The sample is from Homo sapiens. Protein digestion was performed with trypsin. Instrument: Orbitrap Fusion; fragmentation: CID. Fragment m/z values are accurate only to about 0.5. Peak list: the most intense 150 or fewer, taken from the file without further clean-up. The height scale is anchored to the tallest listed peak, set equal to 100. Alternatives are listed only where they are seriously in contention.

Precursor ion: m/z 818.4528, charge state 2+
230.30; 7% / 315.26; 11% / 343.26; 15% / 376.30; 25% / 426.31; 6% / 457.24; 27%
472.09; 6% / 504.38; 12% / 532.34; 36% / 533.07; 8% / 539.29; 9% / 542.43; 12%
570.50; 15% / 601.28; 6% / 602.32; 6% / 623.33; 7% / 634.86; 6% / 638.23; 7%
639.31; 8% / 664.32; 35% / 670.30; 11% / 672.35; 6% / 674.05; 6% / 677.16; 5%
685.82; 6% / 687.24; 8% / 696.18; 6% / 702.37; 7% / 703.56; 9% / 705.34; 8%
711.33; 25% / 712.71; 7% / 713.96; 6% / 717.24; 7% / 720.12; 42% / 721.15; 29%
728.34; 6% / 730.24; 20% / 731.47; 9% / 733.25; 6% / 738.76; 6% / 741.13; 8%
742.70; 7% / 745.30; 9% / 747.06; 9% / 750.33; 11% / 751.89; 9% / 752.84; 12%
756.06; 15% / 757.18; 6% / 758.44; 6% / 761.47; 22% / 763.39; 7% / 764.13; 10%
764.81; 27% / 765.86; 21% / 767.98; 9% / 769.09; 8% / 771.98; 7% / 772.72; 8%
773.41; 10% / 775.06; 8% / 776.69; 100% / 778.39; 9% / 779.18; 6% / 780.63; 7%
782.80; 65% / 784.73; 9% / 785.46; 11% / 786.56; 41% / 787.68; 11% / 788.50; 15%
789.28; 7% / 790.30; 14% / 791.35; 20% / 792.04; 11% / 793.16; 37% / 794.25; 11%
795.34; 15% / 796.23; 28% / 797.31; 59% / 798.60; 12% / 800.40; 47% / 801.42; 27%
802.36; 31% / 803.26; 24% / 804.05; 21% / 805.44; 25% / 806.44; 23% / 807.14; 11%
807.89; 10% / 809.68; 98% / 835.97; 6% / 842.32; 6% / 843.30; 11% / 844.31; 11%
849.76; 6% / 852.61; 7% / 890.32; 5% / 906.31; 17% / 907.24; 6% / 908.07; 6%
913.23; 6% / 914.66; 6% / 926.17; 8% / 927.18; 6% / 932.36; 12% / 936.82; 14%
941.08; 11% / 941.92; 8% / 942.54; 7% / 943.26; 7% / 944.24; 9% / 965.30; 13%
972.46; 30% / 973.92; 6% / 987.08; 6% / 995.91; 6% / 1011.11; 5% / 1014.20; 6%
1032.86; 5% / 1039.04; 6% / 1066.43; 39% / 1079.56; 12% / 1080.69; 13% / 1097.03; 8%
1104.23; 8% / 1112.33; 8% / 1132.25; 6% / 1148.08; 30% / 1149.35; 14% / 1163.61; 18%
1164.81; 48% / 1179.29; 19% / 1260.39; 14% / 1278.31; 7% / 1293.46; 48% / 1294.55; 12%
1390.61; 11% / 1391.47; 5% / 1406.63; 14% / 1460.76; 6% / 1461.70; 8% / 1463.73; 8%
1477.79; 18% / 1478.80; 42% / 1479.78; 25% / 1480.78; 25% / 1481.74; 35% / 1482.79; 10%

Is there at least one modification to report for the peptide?
Affirmative: a TMT 6/10/11-plex tag on the N-terminus, carbamidomethylation on C4, carbamidomethylation on C7 and a TMT 6/10/11-plex tag on K9.

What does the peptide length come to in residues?
Peptide length = 9 residues.

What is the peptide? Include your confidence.
(tmt)-INLC(cam)LEC(cam)QK(tmt)
P(correct): 99%

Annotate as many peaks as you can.
315.26 is a1; 343.26 is b1; 376.30 is y1; 457.24 is b2; 504.38 is y2; 664.32 is y3; 702.37 is a4; 730.24 is b4; 793.16 is y4; 794.25 is y4 isotope; 809.68 is precursor-18(2+); 843.30 is b5; 906.31 is y5; 907.24 is y5 isotope; 972.46 is b6; 1066.43 is y6; 1293.46 is y8; 1294.55 is y8 isotope